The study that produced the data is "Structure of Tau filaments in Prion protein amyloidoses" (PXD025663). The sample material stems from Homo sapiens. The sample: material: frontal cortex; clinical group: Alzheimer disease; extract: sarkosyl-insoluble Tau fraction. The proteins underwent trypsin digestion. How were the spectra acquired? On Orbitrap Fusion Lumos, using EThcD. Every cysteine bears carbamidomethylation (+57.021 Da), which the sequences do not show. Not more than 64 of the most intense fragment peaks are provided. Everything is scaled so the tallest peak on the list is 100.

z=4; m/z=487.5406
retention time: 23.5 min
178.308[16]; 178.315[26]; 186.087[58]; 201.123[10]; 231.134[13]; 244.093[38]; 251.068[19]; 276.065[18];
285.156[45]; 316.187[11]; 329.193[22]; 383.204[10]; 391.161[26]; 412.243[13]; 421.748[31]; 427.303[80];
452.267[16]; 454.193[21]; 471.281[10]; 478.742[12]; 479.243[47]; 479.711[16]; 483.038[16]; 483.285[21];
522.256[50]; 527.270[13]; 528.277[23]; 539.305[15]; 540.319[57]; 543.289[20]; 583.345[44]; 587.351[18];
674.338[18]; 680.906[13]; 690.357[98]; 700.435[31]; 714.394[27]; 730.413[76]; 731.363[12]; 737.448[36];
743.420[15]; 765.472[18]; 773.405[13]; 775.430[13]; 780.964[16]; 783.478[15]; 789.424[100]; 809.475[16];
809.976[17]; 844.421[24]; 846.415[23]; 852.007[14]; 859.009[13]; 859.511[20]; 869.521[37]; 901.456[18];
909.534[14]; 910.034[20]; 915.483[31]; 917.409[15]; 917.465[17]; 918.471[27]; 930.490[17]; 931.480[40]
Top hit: EVHRLIEGKAPIISGVTK (confident, 99%)
Mods: none | Monoisotopic mass: 1946.1313 Da | Precursor error: +1.0 ppm | Bonds covered: 10 of 17 | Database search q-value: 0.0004 | Source protein: Tubulin polymerization-promoting protein (TPPP, O94811) | Species: Homo sapiens | Stretches of unproven order: E1-V2, E7-K9, A10-I12, T17-K18
What each peak is: 869.521 -> z9, 783.478 -> z15++, 852.007 -> z16++, 383.204 -> c3, 539.305 -> c4, 765.472 -> c6, 540.319 -> c9++, 680.906 -> c12++, 737.448 -> c13++, 780.964 -> c14++, 809.475 -> c15++, 859.009 -> c16++, 231.134 -> y2-NH3, 201.123 -> a2, 483.038 -> parent-H2O++++, 483.285 -> parent-NH3++++, 809.976 -> c15++ iso1, 859.511 -> c16++ iso1
Apparently also in the isolation window: GQVFDVGPR, charge 2, m/z 487.76; its peaks: 186.087 -> b2, 285.156 -> b3, 329.193 -> y3, 543.289 -> y5, 690.357 -> y6, 789.424 -> y7